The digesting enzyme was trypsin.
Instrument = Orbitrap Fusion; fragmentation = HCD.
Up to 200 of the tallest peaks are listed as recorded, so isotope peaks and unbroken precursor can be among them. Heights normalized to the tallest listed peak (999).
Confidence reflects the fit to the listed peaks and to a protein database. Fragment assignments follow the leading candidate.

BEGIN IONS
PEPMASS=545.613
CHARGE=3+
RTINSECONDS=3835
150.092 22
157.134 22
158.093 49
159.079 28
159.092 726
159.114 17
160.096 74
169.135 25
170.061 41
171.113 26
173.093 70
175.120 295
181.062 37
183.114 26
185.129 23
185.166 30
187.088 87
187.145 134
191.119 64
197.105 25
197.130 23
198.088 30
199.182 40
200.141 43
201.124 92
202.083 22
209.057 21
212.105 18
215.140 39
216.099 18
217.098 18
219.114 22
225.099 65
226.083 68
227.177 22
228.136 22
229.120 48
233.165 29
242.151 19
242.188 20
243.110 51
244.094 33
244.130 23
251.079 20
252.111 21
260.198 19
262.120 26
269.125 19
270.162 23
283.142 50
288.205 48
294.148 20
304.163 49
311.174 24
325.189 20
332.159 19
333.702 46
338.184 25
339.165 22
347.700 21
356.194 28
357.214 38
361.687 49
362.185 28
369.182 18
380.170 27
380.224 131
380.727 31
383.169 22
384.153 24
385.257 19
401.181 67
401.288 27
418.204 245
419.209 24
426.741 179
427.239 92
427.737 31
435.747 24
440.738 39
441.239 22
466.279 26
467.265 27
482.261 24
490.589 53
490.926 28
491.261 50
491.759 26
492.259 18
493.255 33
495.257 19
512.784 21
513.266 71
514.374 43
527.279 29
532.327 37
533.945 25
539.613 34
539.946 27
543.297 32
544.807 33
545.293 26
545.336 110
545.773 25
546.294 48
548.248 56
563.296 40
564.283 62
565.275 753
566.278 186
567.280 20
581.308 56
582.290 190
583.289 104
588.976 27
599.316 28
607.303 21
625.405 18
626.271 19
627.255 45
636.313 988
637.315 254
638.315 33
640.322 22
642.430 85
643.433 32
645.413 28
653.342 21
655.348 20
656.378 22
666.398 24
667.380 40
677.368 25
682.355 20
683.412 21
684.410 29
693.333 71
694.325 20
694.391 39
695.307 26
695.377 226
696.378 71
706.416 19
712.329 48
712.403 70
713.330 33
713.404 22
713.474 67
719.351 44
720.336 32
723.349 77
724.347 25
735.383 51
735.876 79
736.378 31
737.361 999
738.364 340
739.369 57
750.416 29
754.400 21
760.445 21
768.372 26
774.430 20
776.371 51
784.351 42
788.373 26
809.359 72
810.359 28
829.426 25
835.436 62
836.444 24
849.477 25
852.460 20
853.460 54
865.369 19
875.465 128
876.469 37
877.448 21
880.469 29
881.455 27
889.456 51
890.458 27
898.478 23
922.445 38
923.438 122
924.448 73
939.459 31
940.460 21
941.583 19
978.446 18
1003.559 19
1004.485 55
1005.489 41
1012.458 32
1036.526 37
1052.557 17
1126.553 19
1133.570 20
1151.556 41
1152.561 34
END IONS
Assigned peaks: y1 +R (175.120) | y2 +E (304.163) | y3 +N (418.204) | y4 +F (565.275) | y4(2+) (283.142) | y5 +A (636.313) | y6 +T (737.361) | y6(2+) (369.182) | y7 +W (923.438) | y8 +L (1036.526) | y9 +D (1151.556) | y10(2+) +K (640.322) | b2 +QN (243.110) | b3 +L (356.194) | b5 +KD (599.316) | b6 +L (712.403) | b7 +W (898.478) | y1-17 (158.093) | y3-17 (401.181) | y4-17 (548.248) | y6-18 (719.351) | y6-17 (720.336) | b2-18 (225.099) | b2-17 (226.083) | b3-18 (338.184) | b3-17 (339.165) | b4-18 (466.279) | b4-17 (467.265) | b5-18 (581.308) | b5-17 (582.290) | b6-18 (694.391) | b6-17 (695.377) | b6-18(2+) (347.700) | b7-18 (880.469) | b7-17 (881.455) | b7-18(2+) (440.738) | b8-18(2+) (491.261) | b9-18 (1052.557) | b9-17(2+) (527.279) | a6 (684.410) | prec-18(3+) (539.613) | int. TA (173.093) | int. AF-28 (191.119) | int. NL-28 (200.141) | int. DL-28 (201.124) | int. NE-28 (216.099) | int. AF (219.114) | int. NL (228.136) | int. DL (229.120) | int. LK (242.188) | int. NE (244.094) | int. KD (244.130) | int. FN (262.120) | int. LKD (357.214) | int. KDLW (543.297) | immonium W (159.092) | immonium W M+1 (160.096) | y3 M+1 (419.209) | b7-18(2+) M+1 (441.239) | b8-18(2+) M+1 (491.759) | b8-18(2+) M+2 (492.259) | prec-18(3+) M+1 (539.946) | y4 M+1 (566.278) | y4 M+2 (567.280) | b5-17 M+1 (583.289) | y5 M+1 (637.315) | y5 M+2 (638.315) | b6-17 M+1 (696.378) | b6 M+1 (713.404) | y6 M+1 (738.364) | y6 M+2 (739.369) | y7 M+1 (924.448) | y9 M+1 (1152.561)
Likeliest peptide: QNLKDLWTAFNER, probability 99%
Chemical formula: C73H111N21O22 | Calculated monoisotopic mass: 1633.8213 Da | Cleavages seen: 11 of 12